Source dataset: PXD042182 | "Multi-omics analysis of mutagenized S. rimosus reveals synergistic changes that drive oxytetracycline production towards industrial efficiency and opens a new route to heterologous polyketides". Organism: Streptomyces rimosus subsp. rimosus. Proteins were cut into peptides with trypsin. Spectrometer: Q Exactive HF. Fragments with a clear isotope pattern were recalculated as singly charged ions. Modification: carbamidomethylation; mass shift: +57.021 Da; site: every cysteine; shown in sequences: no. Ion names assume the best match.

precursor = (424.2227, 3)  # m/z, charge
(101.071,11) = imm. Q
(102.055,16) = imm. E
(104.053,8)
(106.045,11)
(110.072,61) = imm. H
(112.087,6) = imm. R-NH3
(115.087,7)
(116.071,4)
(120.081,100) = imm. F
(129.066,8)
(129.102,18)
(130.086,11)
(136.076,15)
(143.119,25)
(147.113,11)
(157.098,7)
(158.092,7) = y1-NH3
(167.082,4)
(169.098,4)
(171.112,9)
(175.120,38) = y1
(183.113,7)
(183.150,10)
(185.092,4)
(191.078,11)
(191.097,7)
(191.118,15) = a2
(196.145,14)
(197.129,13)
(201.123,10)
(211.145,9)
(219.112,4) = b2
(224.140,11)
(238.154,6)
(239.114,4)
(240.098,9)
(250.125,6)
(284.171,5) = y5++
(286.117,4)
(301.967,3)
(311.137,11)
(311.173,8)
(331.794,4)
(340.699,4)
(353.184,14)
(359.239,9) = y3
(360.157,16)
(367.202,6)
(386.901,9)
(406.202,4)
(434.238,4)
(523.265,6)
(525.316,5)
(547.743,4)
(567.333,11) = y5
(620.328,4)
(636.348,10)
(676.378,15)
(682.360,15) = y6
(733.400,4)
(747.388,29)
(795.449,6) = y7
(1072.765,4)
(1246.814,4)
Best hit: FAEQIDAHALR (firm, 99%)
Mods: none
Calculated monoisotopic mass: 1269.6466 Da
Bonds covered: 6 of 10
Protein: NAD-specific glutamate dehydrogenase (gdhB2, A0ABY3Z564)
Location: 1364-1374